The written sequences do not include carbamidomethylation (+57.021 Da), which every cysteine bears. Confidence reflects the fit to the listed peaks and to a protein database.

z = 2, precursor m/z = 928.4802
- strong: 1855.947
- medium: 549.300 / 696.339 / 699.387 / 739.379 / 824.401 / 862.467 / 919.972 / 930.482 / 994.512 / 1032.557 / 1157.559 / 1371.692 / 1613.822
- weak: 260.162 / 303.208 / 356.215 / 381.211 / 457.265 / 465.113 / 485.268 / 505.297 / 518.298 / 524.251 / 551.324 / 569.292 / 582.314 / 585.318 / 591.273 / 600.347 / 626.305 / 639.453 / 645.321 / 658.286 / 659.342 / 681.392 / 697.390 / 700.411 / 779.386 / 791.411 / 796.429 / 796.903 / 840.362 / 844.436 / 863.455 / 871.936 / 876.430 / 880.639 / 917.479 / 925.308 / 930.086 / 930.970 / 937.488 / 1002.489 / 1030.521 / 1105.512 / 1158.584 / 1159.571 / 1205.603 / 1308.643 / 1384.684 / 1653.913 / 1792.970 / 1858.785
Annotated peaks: 356.215 -> b3; 381.211 -> y3; 457.265 -> a4; 485.268 -> b4; 549.300 -> y5; 645.321 -> b10-H2O 2+; 681.392 -> b5-H2O; 696.339 -> y6; 699.387 -> b5; 824.401 -> y7; 844.436 -> b6-H2O; 862.467 -> b6; 871.936 -> y14 2+; 919.972 -> precursor-NH3 2+; 937.488 -> y8; 994.512 -> y9; 1032.557 -> b8; 1157.559 -> y10; 1371.692 -> y11; 1613.822 -> y13; 1855.947 -> precursor
Leading candidate: IELEK[+86.0368]YGIQM[+15.9949]PAFSK (90%)
Elemental formula: C85H134N18O26S; Monoisotopic mass: 1854.9437 Da; Error: +1.1 ppm; Matched intensity: 66%; Cleavages seen: 11 of 14; Stretches of unproven order: P11-A12, F13-K15

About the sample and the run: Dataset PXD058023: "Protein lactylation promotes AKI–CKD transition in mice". organism=Mus musculus. Recorded for this sample: material: kidney. The proteins had been digested by trypsin. What were the spectra measured on? timsTOF Pro. Peaks come from MaxQuant's processed lists, in which most multiply charged fragments are given as 1+.